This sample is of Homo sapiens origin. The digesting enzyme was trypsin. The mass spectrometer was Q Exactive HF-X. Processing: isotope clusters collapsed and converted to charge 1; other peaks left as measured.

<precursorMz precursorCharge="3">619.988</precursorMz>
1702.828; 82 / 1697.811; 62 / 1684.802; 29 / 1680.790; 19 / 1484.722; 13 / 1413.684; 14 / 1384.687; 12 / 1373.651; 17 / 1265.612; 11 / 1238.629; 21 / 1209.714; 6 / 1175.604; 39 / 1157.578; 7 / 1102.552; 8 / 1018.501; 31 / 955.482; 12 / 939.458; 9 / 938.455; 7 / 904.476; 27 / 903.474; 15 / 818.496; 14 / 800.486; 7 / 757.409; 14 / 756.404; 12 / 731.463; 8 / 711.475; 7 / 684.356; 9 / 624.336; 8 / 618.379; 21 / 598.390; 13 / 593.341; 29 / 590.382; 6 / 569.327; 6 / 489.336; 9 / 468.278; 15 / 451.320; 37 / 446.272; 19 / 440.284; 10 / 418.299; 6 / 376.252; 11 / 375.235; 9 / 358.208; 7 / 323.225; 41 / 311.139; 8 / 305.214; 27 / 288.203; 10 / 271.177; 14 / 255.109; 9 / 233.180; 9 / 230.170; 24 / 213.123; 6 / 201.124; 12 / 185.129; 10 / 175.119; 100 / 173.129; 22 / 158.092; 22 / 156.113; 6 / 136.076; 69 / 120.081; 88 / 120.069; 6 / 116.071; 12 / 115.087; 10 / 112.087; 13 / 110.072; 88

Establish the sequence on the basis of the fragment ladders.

Precursor: m/z 619.988; charge: 3+; neutral mass: 1856.942 Da.

For the y series, read from the C-terminus and start from water plus a proton (19.018):
y1 175.119: +156.101 = R
y2 288.203: +113.084 = L/I
y3 375.235: +87.032 = S
y4 446.272: +71.037 = A
y5 593.341: +147.069 = F
y6 756.404: +163.063 = Y
y7 903.474: +147.070 = F
y8 1018.501: +115.027 = D
MH+ exceeds the last y ion by 839.45, corresponding to a gap, not read here

Reading from the N-terminal end, the b series starts at a proton (1.007):
b1 468.278: +467.271 = Y with the terminal +304.21
b2 569.327: +101.049 = T
b3 684.356: +115.029 = D
b5 955.482: +271.126 = possibly D + R
b6 1102.552: +147.070 = F
b7 1265.612: +163.060 = Y

From b 684.356, y 1018.501 and the neutral mass: 156.10 = R

So the match is [TMTpro]-YTDRDFYFASIR, and its mass works out to 1856.938 Da. The masses do not tell L from I, so that choice is not read from the ladders.

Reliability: 99%
Fragment matches:
m/z 175.119: y1
m/z 288.203: y2
m/z 375.235: y3
m/z 446.272: y4
m/z 593.341: y5
m/z 756.404: y6
m/z 903.474: y7
m/z 1018.501: y8
m/z 468.278: b1
m/z 569.327: b2
m/z 684.356: b3
m/z 955.482: b5
m/z 1102.552: b6
m/z 1265.612: b7
m/z 158.092: y1-NH3
m/z 271.177: y2-NH3
m/z 358.208: y3-NH3
m/z 1157.578: y9-NH3
m/z 1373.651: y11-NH3
m/z 938.455: b5-NH3
m/z 440.284: a1
m/z 112.087: imm(R-NH3)
m/z 120.081: imm(F)
m/z 136.076: imm(Y)
m/z 305.214: cleaved tag